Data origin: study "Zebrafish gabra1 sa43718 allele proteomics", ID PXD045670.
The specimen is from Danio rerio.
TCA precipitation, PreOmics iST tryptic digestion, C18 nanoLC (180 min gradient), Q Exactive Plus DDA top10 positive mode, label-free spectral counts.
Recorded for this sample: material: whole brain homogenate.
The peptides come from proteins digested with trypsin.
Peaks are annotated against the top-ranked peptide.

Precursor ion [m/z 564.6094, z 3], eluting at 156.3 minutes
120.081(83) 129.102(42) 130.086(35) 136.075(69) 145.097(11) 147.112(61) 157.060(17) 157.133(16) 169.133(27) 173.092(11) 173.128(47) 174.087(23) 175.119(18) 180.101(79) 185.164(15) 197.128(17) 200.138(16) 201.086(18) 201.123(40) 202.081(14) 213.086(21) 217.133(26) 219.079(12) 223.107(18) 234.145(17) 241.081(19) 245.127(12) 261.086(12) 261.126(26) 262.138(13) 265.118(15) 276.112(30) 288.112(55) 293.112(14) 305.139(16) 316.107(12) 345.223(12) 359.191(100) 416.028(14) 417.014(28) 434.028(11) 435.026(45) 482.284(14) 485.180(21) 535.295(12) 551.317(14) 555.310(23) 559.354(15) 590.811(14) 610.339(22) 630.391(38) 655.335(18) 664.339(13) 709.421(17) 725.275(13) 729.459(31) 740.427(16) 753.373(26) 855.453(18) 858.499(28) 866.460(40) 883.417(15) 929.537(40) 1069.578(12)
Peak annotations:
147.112 → y1 +K
740.427 → y6
855.453 → y7 +D
1069.578 → y9 +TL
535.295 → y9^2
664.339 → y11^2 +EE
202.081 → b2 +NS
129.102 → y1-18
130.086 → y1-17
590.811 → y10-18^2
655.335 → y11-18^2
174.087 → a2
136.075 → imm Y
Interpretation: NSYEETLDHLETLK (45%); NSYEETLDHLETIK (45%)
Mass alone cannot separate the I and L versions.
Neutral mass: 1690.806 Da
Probable second peptide in the scan: SLAEVATLVAR, charge 2, m/z 565.33; its peaks: y1 175.119, b2 201.123, y3 345.223, y5 559.354, y6 630.391, y7 729.459, y8 858.499, y9 929.537